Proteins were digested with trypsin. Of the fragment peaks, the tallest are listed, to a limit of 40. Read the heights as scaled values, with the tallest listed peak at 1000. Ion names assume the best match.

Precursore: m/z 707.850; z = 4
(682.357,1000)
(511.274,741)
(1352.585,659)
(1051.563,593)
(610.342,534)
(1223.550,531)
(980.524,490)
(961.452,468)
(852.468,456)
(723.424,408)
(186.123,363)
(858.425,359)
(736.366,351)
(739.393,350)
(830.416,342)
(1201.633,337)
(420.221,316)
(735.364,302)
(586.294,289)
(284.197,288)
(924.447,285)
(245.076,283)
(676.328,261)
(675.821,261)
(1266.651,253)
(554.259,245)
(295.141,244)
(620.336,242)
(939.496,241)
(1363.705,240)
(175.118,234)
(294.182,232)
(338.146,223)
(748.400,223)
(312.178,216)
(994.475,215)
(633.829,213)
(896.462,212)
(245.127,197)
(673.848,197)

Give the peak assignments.
y1 +R = 175.118; y2 +H = 312.178; y4 +AQ = 511.274; y5 +V = 610.342; y6 +L = 723.424; y7 +E = 852.468; y8 +Q = 980.524; y9 +A = 1051.563; y11 +SQ = 1266.651; y11++ = 633.829; y12 +P = 1363.705; y12++ = 682.357; b5 = 586.294; b7 +PF = 830.416; b8 +M = 961.452; b10 +FD = 1223.550; b11 +E = 1352.585; y12-NH3++ = 673.848; internal DE = 245.076; internal PF = 245.127; internal LVA = 284.197

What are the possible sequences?
DNSLRPFMFDELPSQAQELVAQHR
Posterior probability: 99%
Likely co-fragmented peptide: EHAPSIIFMDEIDSIGSTR (3+), giving b3 = 338.146; y4 = 420.221; y6 = 620.336; y7 = 735.364; b7 = 748.400